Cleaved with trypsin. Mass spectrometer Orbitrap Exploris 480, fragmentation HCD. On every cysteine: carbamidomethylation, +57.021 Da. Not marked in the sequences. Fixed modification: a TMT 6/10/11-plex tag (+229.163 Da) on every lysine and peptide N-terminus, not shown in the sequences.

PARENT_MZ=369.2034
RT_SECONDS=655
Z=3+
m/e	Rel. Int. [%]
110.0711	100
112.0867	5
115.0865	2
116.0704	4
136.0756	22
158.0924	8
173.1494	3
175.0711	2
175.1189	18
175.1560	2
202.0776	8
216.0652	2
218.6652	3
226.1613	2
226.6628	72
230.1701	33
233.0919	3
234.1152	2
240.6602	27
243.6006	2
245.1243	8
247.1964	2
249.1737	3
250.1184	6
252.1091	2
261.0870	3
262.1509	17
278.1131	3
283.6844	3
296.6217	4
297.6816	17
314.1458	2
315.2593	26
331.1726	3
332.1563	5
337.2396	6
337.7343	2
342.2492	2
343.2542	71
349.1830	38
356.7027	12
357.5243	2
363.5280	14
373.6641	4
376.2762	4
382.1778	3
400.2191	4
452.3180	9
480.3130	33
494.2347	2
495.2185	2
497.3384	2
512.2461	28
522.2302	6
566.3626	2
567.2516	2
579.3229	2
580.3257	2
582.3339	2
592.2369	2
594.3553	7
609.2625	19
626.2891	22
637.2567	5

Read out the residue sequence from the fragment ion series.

Precursor: m/z 369.2034; charge: 3+; neutral mass: 1104.588 Da.

From the C-terminus, the y series, with water plus one proton (19.018) as its origin:
y1 175.1189: +156.1011 = R
y2 262.1509: +87.0320 = S
y3 349.1830: +87.0321 = S
y4 512.2461: +163.0631 = Y
y5 626.2891: +114.0430 = N
What remains between the final y ion and the whole peptide (MH+)? 479.31 = possibly H + L/I, after taking off the terminal +229.16

We read the b series from the N-terminus, starting from a proton (1.007):
b1 343.2542: +342.2469 = L/I with the terminal +229.16
b2 480.3130: +137.0588 = H
b3 594.3553: +114.0423 = N

Peptide match LHNYSSR; calc. mass 1104.588 Da. Note that the steps do not separate L from I.

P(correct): 0.99
Matched peaks:
- 175.1189: y1
- 262.1509: y2
- 349.1830: y3
- 512.2461: y4
- 626.2891: y5
- 382.1778: y6^2
- 343.2542: b1
- 480.3130: b2
- 240.6602: b2^2
- 594.3553: b3
- 297.6816: b3^2
- 158.0924: y1-NH3
- 245.1243: y2-NH3
- 331.1726: y3-H2O
- 332.1563: y3-NH3
- 494.2347: y4-H2O
- 495.2185: y4-NH3
- 609.2625: y5-NH3
- 373.6641: y6-NH3^2
- 315.2593: a1
- 452.3180: a2
- 566.3626: a3
- 363.5280: p-NH3^3
- 175.0711: int. SS
- 250.1184: int. NY-CO
- 252.1091: int. HN
- 278.1131: int. NY
- 110.0711: imm. H
- 112.0867: imm. R-NH3
- 136.0756: imm. Y
- 230.1701: whole tag